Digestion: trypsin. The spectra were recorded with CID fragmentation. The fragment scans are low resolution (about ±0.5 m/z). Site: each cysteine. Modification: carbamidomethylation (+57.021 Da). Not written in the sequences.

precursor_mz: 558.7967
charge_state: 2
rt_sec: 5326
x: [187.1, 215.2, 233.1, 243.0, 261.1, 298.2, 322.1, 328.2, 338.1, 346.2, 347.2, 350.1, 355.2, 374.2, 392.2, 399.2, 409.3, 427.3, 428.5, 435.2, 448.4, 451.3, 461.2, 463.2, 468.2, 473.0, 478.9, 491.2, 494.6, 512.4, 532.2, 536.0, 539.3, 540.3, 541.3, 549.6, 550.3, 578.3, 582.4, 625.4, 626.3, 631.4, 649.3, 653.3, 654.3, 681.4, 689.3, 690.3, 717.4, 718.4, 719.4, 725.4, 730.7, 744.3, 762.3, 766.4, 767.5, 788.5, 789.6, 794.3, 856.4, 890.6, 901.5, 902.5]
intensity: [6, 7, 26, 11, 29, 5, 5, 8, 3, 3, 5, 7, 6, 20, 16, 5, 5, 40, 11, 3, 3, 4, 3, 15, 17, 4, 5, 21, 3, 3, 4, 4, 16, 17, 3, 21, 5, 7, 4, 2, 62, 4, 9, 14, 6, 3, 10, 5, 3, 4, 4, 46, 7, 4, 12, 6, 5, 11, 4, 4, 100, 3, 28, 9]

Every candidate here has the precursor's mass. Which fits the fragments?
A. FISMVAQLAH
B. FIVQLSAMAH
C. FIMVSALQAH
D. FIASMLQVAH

Answer: C (FIMVSALQAH).

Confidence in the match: firm
Peak annotations: 233.1 = a_2, 243.0 = b_2-18, 261.1 = b_2, 338.1 = y_3-17, 355.2 = y_3, 374.2 = b_3-18, 392.2 = b_3, 463.2 = a_4, 468.2 = y_4, 491.2 = b_4, 539.3 = y_5, 549.6 = prec-18^2, 578.3 = b_5, 626.3 = y_6, 649.3 = b_6, 725.4 = y_7, 744.3 = b_7-18, 762.3 = b_7, 856.4 = y_8